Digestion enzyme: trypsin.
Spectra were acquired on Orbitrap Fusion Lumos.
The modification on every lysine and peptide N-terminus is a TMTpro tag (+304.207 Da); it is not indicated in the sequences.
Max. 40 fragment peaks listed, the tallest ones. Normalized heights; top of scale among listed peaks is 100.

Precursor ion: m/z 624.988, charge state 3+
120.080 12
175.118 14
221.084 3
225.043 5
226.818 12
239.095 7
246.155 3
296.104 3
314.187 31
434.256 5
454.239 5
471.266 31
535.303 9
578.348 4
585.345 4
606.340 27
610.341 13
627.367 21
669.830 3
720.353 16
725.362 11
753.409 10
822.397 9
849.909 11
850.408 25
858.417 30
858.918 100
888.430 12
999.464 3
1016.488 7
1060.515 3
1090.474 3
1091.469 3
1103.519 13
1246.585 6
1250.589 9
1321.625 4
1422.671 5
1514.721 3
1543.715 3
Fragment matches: 175.12 y1 +R; 246.16 y2 +A; 471.27 y4 +PQ; 627.37 y5 +R; 314.19 y5^2; 669.83 y11^2; 720.35 y12^2 +T; 434.26 b1 +Q[Deamidated]; 535.30 b2 +T; 606.34 b3 +A; 753.41 b4 +F; 1246.59 b8; 454.24 y4-17; 610.34 y5-17; 725.36 y6-17; 888.43 y7-17; 1016.49 y8-17; 1103.52 y9-17; 1250.59 y10-17; 1321.63 y11-17; 1422.67 y12-17; 578.35 a3; 120.08 immonium F
Sequence: Q[Deamidated]TAFSQYDRPQAR, 0.99
PTMs: deamidation on Q1
Calculated mass: 1871.9451 Da
Intensity explained: 54%
Bonds covered: 8 of 12
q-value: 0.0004
Neutral mass: 1871.942 Da
Residues the ladder does not order: S5-D8, P10-Q11